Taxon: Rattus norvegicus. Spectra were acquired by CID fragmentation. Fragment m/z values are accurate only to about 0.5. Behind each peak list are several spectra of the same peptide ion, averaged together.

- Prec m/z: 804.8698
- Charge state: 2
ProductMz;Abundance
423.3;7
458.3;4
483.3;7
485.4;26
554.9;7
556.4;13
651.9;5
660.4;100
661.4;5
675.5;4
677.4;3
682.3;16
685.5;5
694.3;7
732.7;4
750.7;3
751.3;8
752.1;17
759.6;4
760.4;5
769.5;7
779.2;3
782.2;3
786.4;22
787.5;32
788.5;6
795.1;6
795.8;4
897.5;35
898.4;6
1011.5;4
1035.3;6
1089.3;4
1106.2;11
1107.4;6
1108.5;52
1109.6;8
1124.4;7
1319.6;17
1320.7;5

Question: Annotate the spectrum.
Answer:
485.4: y4
556.4: y5
685.5: y6
897.5: y8
1011.5: y9
1108.5: y10
554.9: y10++
1319.6: y12
660.4: y12++
1124.4: b10
483.3: b4-H2O
694.3: b6-H2O
1035.3: b9-H2O
1106.2: b10-H2O
898.4: y8 M+1
1109.6: y10 M+1
1320.7: y12 M+1

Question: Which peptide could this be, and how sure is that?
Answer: EC[Carbamidomethyl]PNPNPDEAPLQK
Confidence: secure, 99%
Alternative assignments: -

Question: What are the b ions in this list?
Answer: b10.

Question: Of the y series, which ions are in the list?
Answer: y4, y5, y6, y8, y9, y10 and y12.